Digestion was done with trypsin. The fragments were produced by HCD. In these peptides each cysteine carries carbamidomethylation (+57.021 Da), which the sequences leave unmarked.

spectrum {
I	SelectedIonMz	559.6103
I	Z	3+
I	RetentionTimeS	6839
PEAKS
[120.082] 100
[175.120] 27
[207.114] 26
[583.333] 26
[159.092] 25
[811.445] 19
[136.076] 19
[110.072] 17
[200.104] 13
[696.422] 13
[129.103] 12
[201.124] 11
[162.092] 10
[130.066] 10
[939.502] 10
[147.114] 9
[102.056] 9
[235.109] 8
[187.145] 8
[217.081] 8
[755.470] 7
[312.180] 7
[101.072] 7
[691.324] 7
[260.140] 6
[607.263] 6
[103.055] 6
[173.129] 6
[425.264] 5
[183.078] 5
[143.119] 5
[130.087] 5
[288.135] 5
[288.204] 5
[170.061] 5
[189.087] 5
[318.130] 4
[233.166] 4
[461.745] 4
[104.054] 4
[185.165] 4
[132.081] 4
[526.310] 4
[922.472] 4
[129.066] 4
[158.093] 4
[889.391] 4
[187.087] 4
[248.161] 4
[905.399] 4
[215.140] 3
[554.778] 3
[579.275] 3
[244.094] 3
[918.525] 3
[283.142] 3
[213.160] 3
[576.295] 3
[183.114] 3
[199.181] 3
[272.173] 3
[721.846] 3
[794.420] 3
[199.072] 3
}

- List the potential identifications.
  1. FSSETWQN[Deamidated]LGTLHR, confident, 99%

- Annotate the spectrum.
  101.072 [imm Q]; 102.056 [imm E]; 110.072 [imm H]; 120.082 [imm F]; 158.093 [y1-NH3]; 159.092 [imm W]; 175.120 [y1]; 187.145 [internal TL-CO]; 189.087 [internal SE-CO]; 199.072 [internal SE-H2O]; 207.114 [a2]; 215.140 [internal TL]; 217.081 [internal SE]; 235.109 [b2]; 244.094 [internal QN[Deamidated]]; 260.140 [internal TW-CO]; 288.135 [internal TW]; 312.180 [y2]; 318.130 [internal SET]; 425.264 [y3]; 461.745 [y8-NH3 2+]; 526.310 [y4]; 554.778 [y9-NH3 2+]; 583.333 [y5]; 696.422 [y6]; 794.420 [y7-NH3]; 811.445 [y7]; 922.472 [y8-NH3]; 939.502 [y8]

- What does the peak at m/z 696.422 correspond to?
  Assignment for m/z 696.422: y6, i.e. the last 6 residues (LGTLHR), charge 1+.